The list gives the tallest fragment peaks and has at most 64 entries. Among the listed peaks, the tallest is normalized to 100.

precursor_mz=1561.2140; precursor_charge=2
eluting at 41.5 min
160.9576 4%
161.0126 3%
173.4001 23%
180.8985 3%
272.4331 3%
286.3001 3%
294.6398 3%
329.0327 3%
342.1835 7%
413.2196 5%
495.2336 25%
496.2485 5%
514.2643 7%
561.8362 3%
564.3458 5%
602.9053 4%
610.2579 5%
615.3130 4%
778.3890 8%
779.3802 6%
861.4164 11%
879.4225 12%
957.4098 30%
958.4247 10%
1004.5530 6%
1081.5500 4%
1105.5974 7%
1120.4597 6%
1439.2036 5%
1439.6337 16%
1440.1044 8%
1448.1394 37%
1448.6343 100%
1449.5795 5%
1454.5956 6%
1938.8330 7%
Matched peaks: internal PPF at 342.1835 | internal PPFA at 413.2196 | y5 at 495.2336 | internal PPFAT at 514.2643 | y6 at 610.2579 | internal PPFATT at 615.3130 | y9 at 957.4098 | b9 at 1004.5530 | b10 at 1105.5974 | y10 at 1120.4597 | y28-NH3(2+) at 1439.6337 | y28(2+) at 1448.1394 | y28(2+) M+1 at 1448.6343 | y14 at 1454.5956
Candidate: LLPPFATTYTPSYSGAGGGYYPSYDPNGHA
Estimated confidence: good
Calculated mass: 3120.4141 Da | Error: -0.2 ppm | Matched intensity: 66% | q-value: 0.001 | Species: Ferrimicrobium acidiphilum

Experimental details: The material is from Ferrimicrobium acidiphilum DSM 19497. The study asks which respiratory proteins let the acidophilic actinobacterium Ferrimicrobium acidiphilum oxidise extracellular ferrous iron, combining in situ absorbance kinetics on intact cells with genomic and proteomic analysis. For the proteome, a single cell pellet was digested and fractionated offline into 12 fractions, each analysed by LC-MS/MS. The peptides come from proteins digested with trypsin. The spectra come from Orbitrap Fusion, and fragmentation was by HCD.